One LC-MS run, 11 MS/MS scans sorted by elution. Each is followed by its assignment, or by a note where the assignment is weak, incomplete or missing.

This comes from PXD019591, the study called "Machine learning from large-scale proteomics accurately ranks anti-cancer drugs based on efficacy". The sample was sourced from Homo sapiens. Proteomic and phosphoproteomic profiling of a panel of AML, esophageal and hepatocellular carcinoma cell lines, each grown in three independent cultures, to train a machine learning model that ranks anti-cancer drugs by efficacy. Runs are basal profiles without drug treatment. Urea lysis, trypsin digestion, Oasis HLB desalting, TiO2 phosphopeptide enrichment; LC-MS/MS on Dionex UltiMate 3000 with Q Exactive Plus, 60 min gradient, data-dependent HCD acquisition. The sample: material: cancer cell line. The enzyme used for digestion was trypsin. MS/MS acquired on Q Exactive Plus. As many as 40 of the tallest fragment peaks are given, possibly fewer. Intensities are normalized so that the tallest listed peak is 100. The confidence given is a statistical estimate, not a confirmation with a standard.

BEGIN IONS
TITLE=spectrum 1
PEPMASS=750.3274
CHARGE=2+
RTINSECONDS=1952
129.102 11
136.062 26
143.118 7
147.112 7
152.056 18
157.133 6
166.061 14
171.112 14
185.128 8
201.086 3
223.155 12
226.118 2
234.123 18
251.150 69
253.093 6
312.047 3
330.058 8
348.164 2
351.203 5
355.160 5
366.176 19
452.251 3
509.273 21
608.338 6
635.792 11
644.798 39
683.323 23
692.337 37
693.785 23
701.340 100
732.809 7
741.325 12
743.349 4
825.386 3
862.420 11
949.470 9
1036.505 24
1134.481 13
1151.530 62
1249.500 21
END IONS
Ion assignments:
129.102 → y1-H2O
147.112 → y1
223.155 → a2
251.150 → b2
253.093 → internal HD
348.164 → b3-H2O
351.203 → y3
366.176 → b3
452.251 → y4
509.273 → y5
608.338 → y6
644.798 → y13-H3PO4++
693.785 → y13++
701.340 → precursor-H3PO4++
741.325 → precursor-H2O++
949.470 → y10-H3PO4
1036.505 → y11-H3PO4
1134.481 → y11
1151.530 → y12-H3PO4
1249.500 → y12
Likeliest peptide: LHDSSGS[Phospho]QVGTGFK
Estimated confidence: 60%
Runners-up: LHDSS[Phospho]GSQVGTGFK (prob. 30%); LHDS[Phospho]SGSQVGTGFK (prob. 5%)
Positional isomers that this scan does not fully resolve.

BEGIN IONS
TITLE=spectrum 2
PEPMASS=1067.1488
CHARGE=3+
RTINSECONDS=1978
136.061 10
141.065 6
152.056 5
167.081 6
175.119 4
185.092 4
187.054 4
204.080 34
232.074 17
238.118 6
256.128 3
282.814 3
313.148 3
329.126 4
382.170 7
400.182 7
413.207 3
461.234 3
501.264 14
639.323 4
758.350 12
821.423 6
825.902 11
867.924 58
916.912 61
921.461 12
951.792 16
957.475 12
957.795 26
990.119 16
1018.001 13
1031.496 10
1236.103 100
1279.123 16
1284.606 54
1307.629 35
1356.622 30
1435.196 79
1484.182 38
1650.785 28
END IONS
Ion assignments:
175.119 → y1
204.080 → a2
232.074 → b2
238.118 → internal APS-H2O
256.128 → internal APS
313.148 → internal PSAG
329.126 → b3
400.182 → internal PSAGS
461.234 → y8++
639.323 → y5
825.902 → y17++
921.461 → y8
990.119 → y31+++
1031.496 → y21-H3PO4++
1236.103 → y26-H3PO4++
1650.785 → y17
Likeliest peptide: C[Carbamidomethyl]APSAGSPAAAVGRES[Phospho]PGAAATSSSGPQAQQHR
Estimated confidence: 85%
Runners-up: none
Mass error: -0.5 ppm
Residues whose order the peaks leave open: C1-A2, S4-S16, P17-S25, G26-Q28, A29-H32

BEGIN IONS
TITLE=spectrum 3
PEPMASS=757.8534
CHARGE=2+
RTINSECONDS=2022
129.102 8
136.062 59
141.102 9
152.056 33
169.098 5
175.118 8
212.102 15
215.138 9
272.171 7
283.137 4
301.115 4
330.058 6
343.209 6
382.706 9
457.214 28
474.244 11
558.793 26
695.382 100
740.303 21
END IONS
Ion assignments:
141.102 → a2
169.098 → b2
175.118 → y1
212.102 → internal PN
272.171 → y2
283.137 → b3
343.209 → y3
382.706 → y8-H3PO4++
695.382 → y7
Likeliest peptide: APNPTATS[Phospho]PPASAPR
Estimated confidence: 80%
Runners-up: APNPT[Phospho]ATSPPASAPR (prob. 10%); APNPTAT[Phospho]SPPASAPR (prob. 5%)
Positional isomers that this scan does not fully resolve.

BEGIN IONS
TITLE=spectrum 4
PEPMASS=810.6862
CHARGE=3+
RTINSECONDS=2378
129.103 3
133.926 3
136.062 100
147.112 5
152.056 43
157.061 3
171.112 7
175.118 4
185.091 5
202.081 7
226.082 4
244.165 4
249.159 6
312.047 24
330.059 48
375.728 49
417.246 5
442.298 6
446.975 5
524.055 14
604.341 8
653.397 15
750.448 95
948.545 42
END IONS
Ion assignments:
129.103 → y1-H2O
147.112 → y1
202.081 → b2
375.728 → y7++
417.246 → y8-H2O++
442.298 → y4
604.341 → internal PPNPVV
653.397 → y6
750.448 → y7
948.545 → y9
Likeliest peptide: SNSQSDSHDEEVS[Phospho]PTPPNPVVK
Estimated confidence: 75%
Runners-up: none

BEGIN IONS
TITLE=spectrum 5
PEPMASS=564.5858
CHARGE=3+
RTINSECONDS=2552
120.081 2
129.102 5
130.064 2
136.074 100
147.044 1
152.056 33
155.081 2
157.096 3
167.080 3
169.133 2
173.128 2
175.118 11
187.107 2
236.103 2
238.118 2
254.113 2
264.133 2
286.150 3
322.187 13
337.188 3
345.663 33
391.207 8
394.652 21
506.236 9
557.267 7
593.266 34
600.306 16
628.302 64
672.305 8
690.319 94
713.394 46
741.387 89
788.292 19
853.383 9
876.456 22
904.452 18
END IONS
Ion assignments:
120.081 → Imm-F
136.074 → Imm-Y
175.118 → y1
286.150 → b2
322.187 → y2
345.663 → y6-H3PO4++
391.207 → y3-H3PO4
394.652 → y6++
506.236 → y4-H3PO4
557.267 → b5
593.266 → y5-H3PO4
600.306 → a6
628.302 → b6
690.319 → y6-H3PO4
713.394 → a7
741.387 → b7
788.292 → y6
853.383 → y7-H3PO4
876.456 → a8
904.452 → b8
Likeliest peptide: ERPSSAIYPSDS[Phospho]FR
Estimated confidence: 95%
Runners-up: ERPSSAIYPS[Phospho]DSFR (prob. 5%)
Positional isomers that this scan does not fully resolve.
Mass error: +0.2 ppm
Residues whose order the peaks leave open: E1-R2, P3-S5, P9-S12

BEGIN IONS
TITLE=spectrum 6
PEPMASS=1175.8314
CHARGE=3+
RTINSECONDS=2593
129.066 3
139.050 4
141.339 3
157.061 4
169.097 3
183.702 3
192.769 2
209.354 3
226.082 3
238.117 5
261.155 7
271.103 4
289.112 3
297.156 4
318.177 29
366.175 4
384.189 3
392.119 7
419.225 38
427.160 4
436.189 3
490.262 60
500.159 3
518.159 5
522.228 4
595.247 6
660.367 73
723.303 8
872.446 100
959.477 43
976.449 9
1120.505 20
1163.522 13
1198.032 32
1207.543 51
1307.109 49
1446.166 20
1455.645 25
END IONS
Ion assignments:
169.097 → internal PA
261.155 → y3
271.103 → b4-H2O
289.112 → b4
297.156 → internal PAQ
318.177 → y4
384.189 → internal PAQS
392.119 → internal GSSC[Carbamidomethyl]
419.225 → y5
490.262 → y6
660.367 → y8
872.446 → y10
959.477 → y11
976.449 → y22++
1120.505 → y26++
1207.543 → y28++
Likeliest peptide: GGSSC[Carbamidomethyl]S[Phospho]PAQSLSSGSGSGGGGGHQEAELSPDGIATGGGK
Estimated confidence: 70%
Runners-up: GGSSC[Carbamidomethyl]SPAQS[Phospho]LSSGSGSGGGGGHQEAELSPDGIATGGGK (prob. 5%); GGSS[Phospho]C[Carbamidomethyl]SPAQSLSSGSGSGGGGGHQEAELSPDGIATGGGK (prob. 5%)
Positional isomers that this scan does not fully resolve.

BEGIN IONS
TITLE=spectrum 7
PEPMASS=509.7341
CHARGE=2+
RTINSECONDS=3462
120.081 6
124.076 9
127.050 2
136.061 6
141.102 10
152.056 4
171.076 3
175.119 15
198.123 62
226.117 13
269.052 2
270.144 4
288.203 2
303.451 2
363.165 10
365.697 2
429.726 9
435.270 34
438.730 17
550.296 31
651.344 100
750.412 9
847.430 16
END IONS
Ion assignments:
120.081 → Imm-F
171.076 → b2-H3PO4
175.119 → y1
269.052 → b2
270.144 → b3-H3PO4
288.203 → y2
435.270 → y3
550.296 → y4
651.344 → y5
750.412 → y6
Likeliest peptide: TS[Phospho]VTDFLR
Estimated confidence: 55%
Runners-up: T[Phospho]SVTDFLR (prob. 45%)
Positional isomers that this scan does not fully resolve.

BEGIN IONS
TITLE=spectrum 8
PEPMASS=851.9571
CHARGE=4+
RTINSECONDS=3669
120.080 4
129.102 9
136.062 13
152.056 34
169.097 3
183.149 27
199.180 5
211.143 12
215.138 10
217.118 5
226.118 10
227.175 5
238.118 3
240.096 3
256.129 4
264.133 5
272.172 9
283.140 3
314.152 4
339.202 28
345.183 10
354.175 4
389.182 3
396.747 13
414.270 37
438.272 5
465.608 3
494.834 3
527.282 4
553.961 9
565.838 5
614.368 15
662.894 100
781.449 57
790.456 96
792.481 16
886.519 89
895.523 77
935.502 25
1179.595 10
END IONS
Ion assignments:
169.097 → internal PA
183.149 → internal PL-CO
199.180 → a2
211.143 → internal PL
226.118 → internal PQ
227.175 → b2
272.172 → y2
283.140 → internal GPQ
339.202 → internal PLQ
354.175 → internal PQQ
396.747 → y7++
553.961 → y15+++
565.838 → y10++
614.368 → y11++
662.894 → y12++
781.449 → y15-H3PO4++
792.481 → y7
886.519 → y17-H3PO4++
935.502 → y17++
1179.595 → b12-H2O
Likeliest peptide: ILEGPQQSLSGSPLQPIPAS[Phospho]PPPQIPPGLRPR
Estimated confidence: 65%
Runners-up: ILEGPQQSLSGS[Phospho]PLQPIPASPPPQIPPGLRPR (prob. 15%)
Positional isomers that this scan does not fully resolve.

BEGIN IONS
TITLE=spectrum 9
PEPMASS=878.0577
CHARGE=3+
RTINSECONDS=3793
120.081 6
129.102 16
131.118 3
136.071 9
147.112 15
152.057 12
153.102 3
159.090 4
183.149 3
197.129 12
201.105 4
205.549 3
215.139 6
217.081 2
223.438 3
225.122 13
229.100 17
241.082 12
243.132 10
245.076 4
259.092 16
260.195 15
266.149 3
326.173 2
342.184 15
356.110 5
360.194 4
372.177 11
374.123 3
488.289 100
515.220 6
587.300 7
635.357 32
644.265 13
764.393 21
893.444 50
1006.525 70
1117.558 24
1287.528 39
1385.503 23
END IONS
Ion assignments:
120.081 → Imm-F
129.102 → y1-H2O
147.112 → y1
201.105 → internal PM-CO
215.139 → internal EL-CO
217.081 → internal SE
225.122 → internal EL-H2O
229.100 → internal PM
241.082 → internal EE-H2O
243.132 → internal EL
245.076 → internal ED
259.092 → internal EE
260.195 → y2
342.184 → internal PML
372.177 → internal EEL
488.289 → y4
515.220 → b9-H3PO4++
587.300 → b5
635.357 → y5
644.265 → b11-H3PO4++
764.393 → y6
893.444 → y7
1006.525 → y8
1117.558 → y9-NH3
1287.528 → b11-H3PO4
1385.503 → b11
Likeliest peptide: KELSEES[Phospho]EDEELQLEEFPMLK
Estimated confidence: 95%
Runners-up: none
Mass error: -1.4 ppm
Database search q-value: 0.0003
Residues whose order the peaks leave open: K1-E5, E6-E11, L12-Q13, P18-M19

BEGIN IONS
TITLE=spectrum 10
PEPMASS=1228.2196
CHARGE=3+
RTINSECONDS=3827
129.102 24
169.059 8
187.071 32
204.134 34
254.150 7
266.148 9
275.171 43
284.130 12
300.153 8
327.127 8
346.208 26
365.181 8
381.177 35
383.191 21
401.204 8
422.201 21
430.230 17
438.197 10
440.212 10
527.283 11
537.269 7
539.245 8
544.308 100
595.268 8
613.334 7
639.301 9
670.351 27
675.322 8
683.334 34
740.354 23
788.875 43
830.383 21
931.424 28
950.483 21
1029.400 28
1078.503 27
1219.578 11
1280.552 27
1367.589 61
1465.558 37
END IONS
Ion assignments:
129.102 → y1-H2O
169.059 → b2-H2O
187.071 → b2
204.134 → y2
266.148 → internal PPA
275.171 → y3
300.153 → b3
346.208 → y4
381.177 → internal PPAD
383.191 → b4-H2O
401.204 → b4
430.230 → y5-NH3
440.212 → b5-H2O
527.283 → y6-NH3
537.269 → b6-H2O
544.308 → y6
595.268 → internal PIGPDD
613.334 → y7-H3PO4
670.351 → y8-H3PO4
830.383 → y9-H3PO4
931.424 → y10-H3PO4
1029.400 → y10
1078.503 → y11-H3PO4
1219.578 → b13-H2O
1280.552 → y13-H3PO4
1367.589 → y14-H3PO4
1465.558 → y14
Likeliest peptide: EGITGPPADSSKPIGPDDAIDALSSDFTC[Carbamidomethyl]GS[Phospho]PTAAGK
Estimated confidence: 90%
Runners-up: none
Mass error: -0.6 ppm
Residues whose order the peaks leave open: E1-G2, G5-L23, S24-F27, T28-S31, P32-T33, G36-K37

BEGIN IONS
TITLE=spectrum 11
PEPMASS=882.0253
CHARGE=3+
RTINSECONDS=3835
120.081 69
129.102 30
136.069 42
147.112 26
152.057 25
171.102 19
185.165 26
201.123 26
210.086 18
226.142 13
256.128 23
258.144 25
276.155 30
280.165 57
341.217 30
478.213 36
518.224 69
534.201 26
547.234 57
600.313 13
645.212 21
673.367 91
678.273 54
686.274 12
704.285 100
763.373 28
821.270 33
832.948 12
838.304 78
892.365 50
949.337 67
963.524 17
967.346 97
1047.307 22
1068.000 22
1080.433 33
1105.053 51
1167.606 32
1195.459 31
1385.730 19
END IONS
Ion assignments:
120.081 → Imm-F
129.102 → y1-H2O
147.112 → y1
185.165 → a2
256.128 → internal PTG
258.144 → y2-H2O
276.155 → y2
341.217 → b3
478.213 → y4
518.224 → internal PTGFD
534.201 → internal IEC[Carbamidomethyl]M
547.234 → y5-H3PO4
600.313 → b6
645.212 → y5
678.273 → y6-H3PO4
763.373 → b7
838.304 → y7-H3PO4
892.365 → y16-H3PO4++
967.346 → y8-H3PO4
1047.307 → y8-H2O
1080.433 → y9-H3PO4
1195.459 → y10-H3PO4
Likeliest peptide: VLQAMGYPTGFDADIEC[Carbamidomethyl]MS[Phospho]SDEK
Estimated confidence: 90%
Runners-up: VLQAMGYPTGFDADIEC[Carbamidomethyl]MSS[Phospho]DEK (prob. 5%)
Positional isomers that this scan does not fully resolve.
Mass error: -1.5 ppm
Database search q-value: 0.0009
Residues whose order the peaks leave open: V1-Q3, A4-G6, P8-M18, S20-D21